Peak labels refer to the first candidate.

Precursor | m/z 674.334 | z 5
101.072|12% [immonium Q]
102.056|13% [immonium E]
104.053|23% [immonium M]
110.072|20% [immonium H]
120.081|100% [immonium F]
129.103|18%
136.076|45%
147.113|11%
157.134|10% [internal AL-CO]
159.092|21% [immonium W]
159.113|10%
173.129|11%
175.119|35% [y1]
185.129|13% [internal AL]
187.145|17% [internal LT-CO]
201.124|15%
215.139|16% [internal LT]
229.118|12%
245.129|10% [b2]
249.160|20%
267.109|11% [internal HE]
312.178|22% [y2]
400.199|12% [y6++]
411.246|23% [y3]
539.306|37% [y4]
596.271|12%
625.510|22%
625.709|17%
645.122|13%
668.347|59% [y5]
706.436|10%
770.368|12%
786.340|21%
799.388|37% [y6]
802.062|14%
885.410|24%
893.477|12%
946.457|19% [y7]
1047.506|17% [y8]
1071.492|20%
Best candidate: FPHESELPREWENNKEALLTFMEQVHR as its M+1 isotope
Probability correct: 90%
Next best: none in contention
Share of listed intensity explained: 62%
From protein: Adipocyte enhancer-binding protein 1 (AEBP1, Q8IUX7)
Order not shown by the fragments: F1-P2, H3-L19

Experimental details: The sample comes from Homo sapiens. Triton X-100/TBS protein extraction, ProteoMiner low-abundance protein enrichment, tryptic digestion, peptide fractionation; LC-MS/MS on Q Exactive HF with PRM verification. Sample details: material: kidney tissue; method: LC-MS/MS, Q Exactive HF. The enzyme used for digestion was trypsin. Fragment ions were generated by HCD.